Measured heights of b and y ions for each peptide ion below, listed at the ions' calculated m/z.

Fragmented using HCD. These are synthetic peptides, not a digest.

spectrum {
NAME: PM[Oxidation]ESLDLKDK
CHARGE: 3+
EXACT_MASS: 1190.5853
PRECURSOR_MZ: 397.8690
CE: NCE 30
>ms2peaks
	147.113 ... 94.0 (y1)
	245.095 ... 46.0 (b2)
	252.163 ... 100.0 (y4²⁺)
	262.140 ... 59.0 (y2)
	309.676 ... 6.0 (y5²⁺)
	374.138 ... 25.0 (b3)
	390.235 ... 68.0 (y3)
	461.170 ... 70.0 (b4)
	503.319 ... 29.0 (y4)
	574.254 ... 6.0 (b5)
	618.346 ... 48.0 (y5)
	689.281 ... 33.0 (b6)
	731.430 ... 5.0 (y6)
	818.462 ... 13.0 (y7)
}

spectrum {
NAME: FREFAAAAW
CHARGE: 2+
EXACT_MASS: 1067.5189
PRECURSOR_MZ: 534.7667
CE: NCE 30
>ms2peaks
	205.097 ... 96.0 (y1)
	276.134 ... 40.0 (y2)
	304.177 ... 2.0 (b2)
	347.171 ... 2.0 (y3)
	361.685 ... 5.0 (b6²⁺)
	397.203 ... 4.0 (b7²⁺)
	433.219 ... 1.0 (b3)
	580.288 ... 2.0 (b4)
	651.325 ... 6.0 (b5)
	722.362 ... 27.0 (b6)
	793.399 ... 70.0 (b7)
	864.436 ... 100.0 (b8)
}

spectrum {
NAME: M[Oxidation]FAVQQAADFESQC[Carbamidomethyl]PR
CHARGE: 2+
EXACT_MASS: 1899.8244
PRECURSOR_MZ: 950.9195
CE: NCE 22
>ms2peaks
	272.172 ... 32.0 (y2)
	295.111 ... 38.0 (b2)
	366.148 ... 76.0 (b3)
	432.202 ... 45.0 (y3)
	465.217 ... 58.0 (b4)
	560.261 ... 12.0 (y4)
	593.275 ... 32.0 (b5)
	647.293 ... 49.0 (y5)
	718.815 ... 11.0 (y12²⁺)
	721.334 ... 32.0 (b6)
	768.349 ... 8.0 (y13²⁺)
	776.336 ... 36.0 (y6)
	792.371 ... 35.0 (b7)
	803.868 ... 13.0 (y14²⁺)
	863.408 ... 23.0 (b8)
	923.404 ... 36.0 (y7)
	978.435 ... 17.0 (b9)
	1038.431 ... 67.0 (y8)
	1109.468 ... 89.0 (y9)
	1125.503 ... 14.0 (b10)
	1180.505 ... 84.0 (y10)
	1254.546 ... 22.0 (b11)
	1308.564 ... 75.0 (y11)
	1341.578 ... 6.0 (b12)
	1436.622 ... 100.0 (y12)
	1469.637 ... 14.0 (b13)
	1535.691 ... 44.0 (y13)
	1606.728 ... 17.0 (y14)
	1629.667 ... 15.0 (b14)
}

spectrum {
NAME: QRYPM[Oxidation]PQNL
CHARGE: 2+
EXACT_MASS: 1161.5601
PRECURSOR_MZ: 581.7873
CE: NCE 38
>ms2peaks
	132.102 ... 9.0 (y1)
	246.145 ... 13.0 (y2)
	273.145 ... 7.0 (b4²⁺)
	285.167 ... 17.0 (b2)
	346.663 ... 12.0 (b5²⁺)
	448.230 ... 32.0 (b3)
	471.256 ... 19.0 (y4)
	545.283 ... 7.0 (b4)
	692.318 ... 100.0 (b5)
	917.430 ... 7.0 (b7)
}

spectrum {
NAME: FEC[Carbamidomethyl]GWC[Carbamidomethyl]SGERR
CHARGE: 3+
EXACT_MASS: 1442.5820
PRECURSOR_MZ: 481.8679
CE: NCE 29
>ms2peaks
	166.114 ... 1.0 (y2²⁺)
	175.119 ... 5.0 (y1)
	277.118 ... 9.0 (b2)
	302.662 ... 2.0 (y5²⁺)
	331.220 ... 5.0 (y2)
	382.677 ... 5.0 (y6²⁺)
	437.149 ... 1.0 (b3)
	475.717 ... 5.0 (y7²⁺)
	504.227 ... 29.0 (y8²⁺)
	584.243 ... 100.0 (y9²⁺)
	648.764 ... 38.0 (y10²⁺)
}

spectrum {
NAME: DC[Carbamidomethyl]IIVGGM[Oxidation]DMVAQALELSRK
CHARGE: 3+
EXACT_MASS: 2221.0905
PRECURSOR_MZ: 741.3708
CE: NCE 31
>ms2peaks
	147.113 ... 8.0 (y1)
	276.065 ... 100.0 (b2)
	303.214 ... 2.0 (y2)
	389.149 ... 78.0 (b3)
	390.246 ... 11.0 (y3)
	502.233 ... 21.0 (b4)
	503.330 ... 11.0 (y4)
	623.353 ... 3.0 (y11²⁺)
	632.373 ... 13.0 (y5)
	680.866 ... 3.0 (y12²⁺)
	745.457 ... 11.0 (y6)
	782.895 ... 12.0 (y14²⁺)
	811.405 ... 72.0 (y15²⁺)
	816.494 ... 19.0 (y7)
	860.940 ... 75.0 (y16²⁺)
	917.482 ... 44.0 (y17²⁺)
	944.552 ... 22.0 (y8)
	974.024 ... 12.0 (y18²⁺)
	1015.589 ... 48.0 (y9)
	1038.500 ... 3.0 (b19²⁺)
	1114.658 ... 22.0 (y10)
	1245.698 ... 7.0 (y11)
	1360.725 ... 7.0 (y12)
}

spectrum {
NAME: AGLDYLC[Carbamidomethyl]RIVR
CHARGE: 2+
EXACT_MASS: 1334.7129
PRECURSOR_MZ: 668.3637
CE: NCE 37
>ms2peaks
	129.066 ... 5.0 (b2)
	175.119 ... 82.0 (y1)
	242.150 ... 12.0 (b3)
	274.187 ... 8.0 (y2)
	352.205 ... 3.0 (y5²⁺)
	357.177 ... 17.0 (b4)
	387.271 ... 10.0 (y3)
	408.747 ... 3.0 (y6²⁺)
	475.232 ... 6.0 (b8²⁺)
	490.279 ... 100.0 (y7²⁺)
	520.240 ... 7.0 (b5)
	543.373 ... 1.0 (y4)
	547.792 ... 6.0 (y8²⁺)
	604.334 ... 4.0 (y9²⁺)
	632.845 ... 5.0 (y10²⁺)
	703.403 ... 3.0 (y5)
	816.487 ... 3.0 (y6)
	949.456 ... 11.0 (b8)
	1062.540 ... 7.0 (b9)
	1094.578 ... 2.0 (y8)
	1161.609 ... 9.0 (b10)
}

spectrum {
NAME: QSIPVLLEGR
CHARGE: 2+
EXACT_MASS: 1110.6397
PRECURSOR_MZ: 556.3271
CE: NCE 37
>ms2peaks
	175.119 ... 5.0 (y1)
	216.098 ... 14.0 (b2)
	232.140 ... 14.0 (y2)
	329.182 ... 8.0 (b3)
	361.183 ... 5.0 (y3)
	392.240 ... 5.0 (y7²⁺)
	474.267 ... 10.0 (y4)
	587.351 ... 25.0 (y5)
	686.420 ... 11.0 (y6)
	783.472 ... 100.0 (y7)
	896.556 ... 8.0 (y8)
	983.588 ... 4.0 (y9)
}

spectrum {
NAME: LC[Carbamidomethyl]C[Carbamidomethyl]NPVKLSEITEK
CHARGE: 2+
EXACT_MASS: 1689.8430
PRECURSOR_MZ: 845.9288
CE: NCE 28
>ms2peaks
	147.113 ... 66.7 (y1)
	274.122 ... 66.7 (b2)
	377.203 ... 66.7 (y3)
	490.287 ... 33.3 (y4)
	548.196 ... 33.3 (b4)
	706.362 ... 66.7 (y6)
	709.371 ... 66.7 (y12²⁺)
	789.387 ... 66.7 (y13²⁺)
	819.446 ... 66.7 (y7)
	947.541 ... 33.3 (y8)
	1143.662 ... 100.0 (y10)
}

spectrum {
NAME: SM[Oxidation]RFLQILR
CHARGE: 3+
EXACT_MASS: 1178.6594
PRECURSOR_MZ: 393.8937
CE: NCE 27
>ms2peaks
	175.119 ... 32.0 (y1)
	196.092 ... 4.0 (b3²⁺)
	201.147 ... 4.0 (y3²⁺)
	235.075 ... 2.0 (b2)
	269.626 ... 11.0 (b4²⁺)
	288.203 ... 51.0 (y2)
	326.168 ... 8.0 (b5²⁺)
	390.197 ... 6.0 (b6²⁺)
	391.176 ... 14.0 (b3)
	401.287 ... 100.0 (y3)
	473.303 ... 45.0 (y7²⁺)
	529.346 ... 92.0 (y4)
	538.244 ... 38.0 (b4)
	546.821 ... 22.0 (y8²⁺)
	642.430 ... 9.0 (y5)
	651.328 ... 32.0 (b5)
	779.387 ... 14.0 (b6)
	789.498 ... 2.0 (y6)
}

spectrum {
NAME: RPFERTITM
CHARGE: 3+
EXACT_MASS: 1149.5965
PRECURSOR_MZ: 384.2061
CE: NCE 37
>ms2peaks
	150.058 ... 100.0 (y1)
	251.106 ... 13.0 (y2)
	254.161 ... 25.0 (b2)
	343.690 ... 86.0 (b5²⁺)
	394.214 ... 50.0 (b6²⁺)
	401.230 ... 12.0 (b3)
	450.756 ... 9.0 (b7²⁺)
	530.272 ... 27.0 (b4)
}

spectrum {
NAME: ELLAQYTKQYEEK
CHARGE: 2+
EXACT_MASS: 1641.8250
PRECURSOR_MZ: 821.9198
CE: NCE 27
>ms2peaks
	147.113 ... 24.0 (y1)
	243.134 ... 100.0 (b2)
	276.155 ... 48.0 (y2)
	356.218 ... 56.0 (b3)
	405.198 ... 14.0 (y3)
	427.255 ... 23.0 (b4)
	538.293 ... 6.0 (b9²⁺)
	555.314 ... 13.0 (b5)
	568.261 ... 25.0 (y4)
	608.796 ... 20.0 (y9²⁺)
	644.314 ... 72.0 (y10²⁺)
	684.346 ... 6.0 (b11²⁺)
	696.320 ... 26.0 (y5)
	700.856 ... 96.0 (y11²⁺)
	718.377 ... 11.0 (b6)
	748.867 ... 4.0 (b12²⁺)
	757.398 ... 25.0 (y12²⁺)
	819.425 ... 6.0 (b7)
	824.415 ... 24.0 (y6)
	925.463 ... 54.0 (y7)
	1075.578 ... 12.0 (b9)
	1088.526 ... 87.0 (y8)
	1216.584 ... 49.0 (y9)
	1238.642 ... 11.0 (b10)
	1287.622 ... 62.0 (y10)
	1367.684 ... 21.0 (b11)
	1400.706 ... 18.0 (y11)
	1496.727 ... 7.0 (b12)
}

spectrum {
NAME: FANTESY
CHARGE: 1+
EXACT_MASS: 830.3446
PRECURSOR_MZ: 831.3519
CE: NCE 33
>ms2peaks
	182.081 ... 41.0 (y1)
	219.113 ... 100.0 (b2)
	269.113 ... 62.0 (y2)
	333.156 ... 86.0 (b3)
	434.203 ... 49.0 (b4)
	563.246 ... 18.0 (b5)
}

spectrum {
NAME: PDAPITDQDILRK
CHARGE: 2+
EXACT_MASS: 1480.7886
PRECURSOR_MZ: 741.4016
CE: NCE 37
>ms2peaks
	147.113 ... 4.0 (y1)
	213.087 ... 100.0 (b2)
	284.124 ... 51.0 (b3)
	303.214 ... 7.0 (y2)
	381.177 ... 8.0 (b4)
	416.298 ... 7.0 (y3)
	494.261 ... 3.0 (b5)
	494.775 ... 5.0 (y8²⁺)
	529.382 ... 24.0 (y4)
	551.317 ... 4.0 (y9²⁺)
	599.843 ... 19.0 (y10²⁺)
	635.362 ... 4.0 (y11²⁺)
	668.349 ... 2.0 (b12²⁺)
	772.468 ... 45.0 (y6)
	887.495 ... 24.0 (y7)
	988.542 ... 75.0 (y8)
	1101.626 ... 25.0 (y9)
	1198.679 ... 60.0 (y10)
	1269.716 ... 15.0 (y11)
	1384.743 ... 13.0 (y12)
}